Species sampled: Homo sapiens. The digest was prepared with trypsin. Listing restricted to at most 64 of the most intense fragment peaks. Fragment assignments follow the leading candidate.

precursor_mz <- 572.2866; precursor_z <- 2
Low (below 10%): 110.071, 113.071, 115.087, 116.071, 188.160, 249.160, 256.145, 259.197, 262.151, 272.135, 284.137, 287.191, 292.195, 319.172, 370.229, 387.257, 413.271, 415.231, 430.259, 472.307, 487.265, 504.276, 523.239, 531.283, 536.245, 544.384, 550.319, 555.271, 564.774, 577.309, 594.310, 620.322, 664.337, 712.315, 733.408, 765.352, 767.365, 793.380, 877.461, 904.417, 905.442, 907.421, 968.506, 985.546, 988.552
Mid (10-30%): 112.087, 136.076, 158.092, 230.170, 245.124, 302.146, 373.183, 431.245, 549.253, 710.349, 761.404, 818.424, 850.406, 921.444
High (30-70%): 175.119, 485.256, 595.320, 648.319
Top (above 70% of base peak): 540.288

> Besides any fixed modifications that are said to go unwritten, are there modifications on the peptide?
Yes (a TMT 6/10/11-plex tag on the N-terminus and oxidation on M2).

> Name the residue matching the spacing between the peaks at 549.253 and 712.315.
The difference is 163.062, which corresponds to tyrosine (Y), residue mass 163.063.

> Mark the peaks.
| m/z | ion |
|---|---|
| 175.119 | y1 |
| 262.151 | y2 |
| 319.172 | y3 |
| 595.320 | y5 |
| 710.349 | y6 |
| 287.191 | b1 |
| 549.253 | b3 |
| 712.315 | b4 |
| 158.092 | y1-NH3 |
| 245.124 | y2-NH3 |
| 302.146 | y3-NH3 |
| 415.231 | y4-NH3 |
| 577.309 | y5-H2O |
| 793.380 | y7-CH4SO |
| 370.229 | b2-CH4SO |
| 485.256 | b3-CH4SO |
| 648.319 | b4-CH4SO |
| 761.404 | b5-CH4SO |
| 818.424 | b6-CH4SO |
| 259.197 | a1 |
| 540.288 | precursor-CH4SO^2 |
| 112.087 | imm. R-NH3 |
| 136.076 | imm. Y |
| 230.170 | intact tag |

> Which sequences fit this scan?
(tmt)-GM(ox)DYLGSR - high

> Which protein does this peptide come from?
Tyrosine-protein kinase JAK1 (JAK1, P23458), residues 990 to 997.

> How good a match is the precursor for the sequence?
The calculated m/z equals 572.2869; accordingly, the error equals -0.6 ppm.

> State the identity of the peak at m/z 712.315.
Peak at m/z 712.315, assigned b4: the first 4 residues (GMDY), charge 1+.

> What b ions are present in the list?
b1, b3 and b4.